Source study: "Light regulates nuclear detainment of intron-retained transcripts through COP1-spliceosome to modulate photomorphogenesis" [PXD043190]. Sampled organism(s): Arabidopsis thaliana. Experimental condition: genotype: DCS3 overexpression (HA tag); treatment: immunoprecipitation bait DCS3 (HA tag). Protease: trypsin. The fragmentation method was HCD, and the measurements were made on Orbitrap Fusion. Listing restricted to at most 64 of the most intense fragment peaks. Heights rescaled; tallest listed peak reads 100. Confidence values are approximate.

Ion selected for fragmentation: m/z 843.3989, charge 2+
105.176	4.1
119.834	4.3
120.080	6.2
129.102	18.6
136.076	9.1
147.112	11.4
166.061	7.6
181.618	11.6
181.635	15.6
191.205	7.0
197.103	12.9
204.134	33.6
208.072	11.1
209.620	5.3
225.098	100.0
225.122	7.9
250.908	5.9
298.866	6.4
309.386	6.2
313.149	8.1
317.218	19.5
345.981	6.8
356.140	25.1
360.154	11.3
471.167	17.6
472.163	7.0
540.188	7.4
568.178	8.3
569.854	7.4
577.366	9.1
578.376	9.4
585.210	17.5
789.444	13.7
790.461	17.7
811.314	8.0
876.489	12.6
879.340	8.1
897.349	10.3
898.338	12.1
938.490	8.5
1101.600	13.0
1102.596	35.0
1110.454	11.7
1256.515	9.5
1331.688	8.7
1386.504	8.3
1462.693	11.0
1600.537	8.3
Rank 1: SHMDNPQSPDFLLGK, probability 0.99
Formula: C73H112N20O24S
Calculated monoisotopic mass: 1684.7879 Da
Error: -2.8 ppm
Share of listed intensity explained: 58%
Bonds covered: 11 of 14
Precursor neutral mass: 1684.783 Da
Specificity: one end was not made by the enzyme
Order not shown by the fragments: S1-H2, P6-Q7, P9-D10
Ion assignments: 120.08 [Imm-F]; 129.10 [y(1)-H2O]; 147.11 [y(1)]; 197.10 [a(2)]; 204.13 [y(2)]; 225.10 [b(2)]; 313.15 [internal PQS]; 317.22 [y(3)]; 356.14 [b(3)]; 360.15 [internal PDF]; 471.17 [b(4)]; 568.18 [b(5)-NH3]; 577.37 [y(5)]; 585.21 [b(5)]; 789.44 [y(7)]; 876.49 [y(8)]; 879.34 [b(8)-H2O]; 897.35 [b(8)]; 1101.60 [y(10)]; 1256.52 [b(11)]